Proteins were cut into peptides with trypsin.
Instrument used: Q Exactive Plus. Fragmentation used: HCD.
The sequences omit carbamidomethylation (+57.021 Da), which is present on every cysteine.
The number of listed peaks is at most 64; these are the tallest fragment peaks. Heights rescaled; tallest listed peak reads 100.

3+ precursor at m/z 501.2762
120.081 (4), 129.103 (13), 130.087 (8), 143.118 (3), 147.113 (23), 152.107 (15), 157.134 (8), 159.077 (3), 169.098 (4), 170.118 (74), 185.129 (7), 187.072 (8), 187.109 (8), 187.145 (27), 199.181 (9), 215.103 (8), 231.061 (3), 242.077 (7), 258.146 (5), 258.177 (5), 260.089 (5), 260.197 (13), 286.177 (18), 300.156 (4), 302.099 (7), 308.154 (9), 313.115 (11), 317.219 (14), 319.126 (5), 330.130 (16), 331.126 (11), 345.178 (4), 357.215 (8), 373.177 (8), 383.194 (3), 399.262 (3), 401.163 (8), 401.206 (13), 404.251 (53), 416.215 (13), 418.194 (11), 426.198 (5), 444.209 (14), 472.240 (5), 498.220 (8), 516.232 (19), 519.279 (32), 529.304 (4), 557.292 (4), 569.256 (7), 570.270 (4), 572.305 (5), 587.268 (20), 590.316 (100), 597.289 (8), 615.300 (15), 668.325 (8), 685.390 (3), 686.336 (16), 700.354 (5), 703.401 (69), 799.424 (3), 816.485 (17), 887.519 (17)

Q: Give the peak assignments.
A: 147.113 y1, 260.197 y2, 317.219 y3, 404.251 y4, 519.279 y5, 590.316 y6, 703.401 y7, 816.485 y8, 887.519 y9, 215.103 b2, 330.130 b3, 401.163 b4, 615.300 b5, 308.154 b5++, 686.336 b6, 799.424 b7, 129.103 y1-H2O, 130.087 y1-NH3, 572.305 y6-H2O, 685.390 y7-H2O, 597.289 b5-H2O, 668.325 b6-H2O, 187.109 a2, 157.134 AL-CO internal, 159.077 DA-CO internal, 185.129 AL internal, 187.072 DA internal, 231.061 DD internal, 242.077 DSG-H2O internal, 258.146 SGL internal, 260.089 DSG internal, 286.177 AK(+86.04) internal, 300.156 IAD internal, 302.099 DDA internal, 331.126 ADSG internal, 357.215 AK(+86.04)A internal, 399.262 K(+86.04)AL internal, 401.206 DAK(+86.04) internal, 472.240 DAK(+86.04)A internal, 516.232 DDAK(+86.04) internal

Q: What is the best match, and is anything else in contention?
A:
1. VDDAK(+86.04)ALIADSGLK, probability 90%

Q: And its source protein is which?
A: Succinate--CoA ligase [ADP-forming] subunit beta, mitochondrial (Sucla2, Q9Z2I9), residues 413 to 426.

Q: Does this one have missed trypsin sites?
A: Zero missed sites.

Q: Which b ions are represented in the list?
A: b2, b3, b4, b5, b6 and b7.

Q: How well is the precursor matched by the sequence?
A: Since the calculated m/z is 501.2751, the error works out to +2.1 ppm.